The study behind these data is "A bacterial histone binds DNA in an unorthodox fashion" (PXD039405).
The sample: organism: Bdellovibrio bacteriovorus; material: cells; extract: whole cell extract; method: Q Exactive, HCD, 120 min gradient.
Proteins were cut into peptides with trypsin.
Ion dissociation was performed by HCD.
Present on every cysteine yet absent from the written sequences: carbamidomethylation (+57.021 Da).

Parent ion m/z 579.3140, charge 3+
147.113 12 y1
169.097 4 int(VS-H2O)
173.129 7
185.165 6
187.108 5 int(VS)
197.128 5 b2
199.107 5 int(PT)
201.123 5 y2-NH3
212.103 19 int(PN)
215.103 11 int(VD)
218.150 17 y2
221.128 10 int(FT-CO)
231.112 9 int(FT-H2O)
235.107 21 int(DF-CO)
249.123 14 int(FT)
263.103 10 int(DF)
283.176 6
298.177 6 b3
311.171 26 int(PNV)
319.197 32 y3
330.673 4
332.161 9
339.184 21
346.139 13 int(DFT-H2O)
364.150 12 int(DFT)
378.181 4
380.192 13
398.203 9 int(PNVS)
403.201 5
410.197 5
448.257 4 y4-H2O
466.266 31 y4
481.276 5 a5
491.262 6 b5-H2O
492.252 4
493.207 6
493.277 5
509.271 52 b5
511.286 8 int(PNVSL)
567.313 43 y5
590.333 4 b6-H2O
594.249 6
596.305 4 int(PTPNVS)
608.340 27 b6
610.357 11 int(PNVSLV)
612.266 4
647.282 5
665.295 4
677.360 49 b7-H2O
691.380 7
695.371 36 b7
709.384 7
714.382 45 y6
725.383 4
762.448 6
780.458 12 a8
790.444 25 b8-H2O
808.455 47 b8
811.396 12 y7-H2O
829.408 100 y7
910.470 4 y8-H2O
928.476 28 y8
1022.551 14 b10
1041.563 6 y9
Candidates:
  VPTPNVSLVDFTFTAK (prob. 0.95)
Molecular formula: C81H126N18O24; Calculated monoisotopic mass: 1734.9192 Da; Matched intensity: 86%; Backbone bonds with an ion: 13 of 15; Measured neutral mass: 1734.920 Da; Residues the ladder does not order: V1-P2, P4-N5